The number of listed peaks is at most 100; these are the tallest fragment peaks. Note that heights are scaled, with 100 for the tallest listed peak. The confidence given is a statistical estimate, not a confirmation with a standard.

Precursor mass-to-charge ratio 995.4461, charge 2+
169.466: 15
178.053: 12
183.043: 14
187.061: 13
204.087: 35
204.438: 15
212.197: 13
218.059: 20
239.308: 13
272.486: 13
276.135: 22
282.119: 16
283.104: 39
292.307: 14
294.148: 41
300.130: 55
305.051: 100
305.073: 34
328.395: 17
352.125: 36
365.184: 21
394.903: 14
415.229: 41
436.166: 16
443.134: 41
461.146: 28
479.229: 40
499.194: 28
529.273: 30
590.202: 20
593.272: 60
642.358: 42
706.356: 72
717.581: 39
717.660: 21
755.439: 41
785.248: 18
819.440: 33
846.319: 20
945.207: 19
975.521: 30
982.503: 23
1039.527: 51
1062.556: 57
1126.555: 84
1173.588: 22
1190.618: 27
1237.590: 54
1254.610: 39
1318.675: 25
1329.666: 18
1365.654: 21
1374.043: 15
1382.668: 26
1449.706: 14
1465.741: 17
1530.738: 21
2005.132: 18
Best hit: ENGC[+57.0215]FQQSGYLLNNAM[+15.9949]K - near certain, 99%
PTMs: carbamidomethylation on C4 and oxidation on M16 | Elemental formula: C83H128N24O29S2 | Theoretical neutral mass: 1988.8720 Da | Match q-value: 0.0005 | Source protein: Pregnancy zone protein (Pzp, Q61838) | Position in protein: 1089-1105 | Species: Mus musculus | Neutral mass: 1988.878 Da | Residues whose order the peaks leave open: E1-C4, M16-K17
Fragment assignments: 218.059 [int. GC[+57.0215]]; 276.135 [y2-H2O]; 283.104 [b3-H2O]; 294.148 [y2]; 300.130 [int. NNA]; 365.184 [y3]; 415.229 [y4-CH4SO]; 436.166 [int. C[+57.0215]FQ]; 443.134 [b4-H2O]; 461.146 [b4]; 479.229 [y4]; 529.273 [y5-CH4SO]; 590.202 [b5-H2O]; 593.272 [y5]; 642.358 [y6-CH4SO]; 706.356 [y6]; 755.439 [y7-CH4SO]; 819.440 [y7]; 846.319 [b7-H2O]; 975.521 [y9-CH4SO]; 982.503 [y8]; 1039.527 [y9]; 1062.556 [y10-CH4SO]; 1126.555 [y10]; 1190.618 [y11-CH4SO]; 1237.590 [y11-NH3]; 1254.610 [y11]; 1318.675 [y12-CH4SO]; 1365.654 [y12-NH3]; 1382.668 [y12]; 1465.741 [y13-CH4SO]

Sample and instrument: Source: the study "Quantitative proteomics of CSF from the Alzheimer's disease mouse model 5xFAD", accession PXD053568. Taxon: Mus musculus. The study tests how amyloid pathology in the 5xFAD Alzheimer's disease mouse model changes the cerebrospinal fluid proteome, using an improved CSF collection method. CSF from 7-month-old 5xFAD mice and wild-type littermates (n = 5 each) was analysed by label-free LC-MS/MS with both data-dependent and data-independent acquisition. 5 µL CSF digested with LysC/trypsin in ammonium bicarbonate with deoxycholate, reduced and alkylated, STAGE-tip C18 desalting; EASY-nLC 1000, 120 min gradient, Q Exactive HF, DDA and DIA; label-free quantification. The sample: material: cerebrospinal fluid. The sample was digested using trypsin. Mass spectrometer: Q Exactive HF. Fragmentation method: HCD.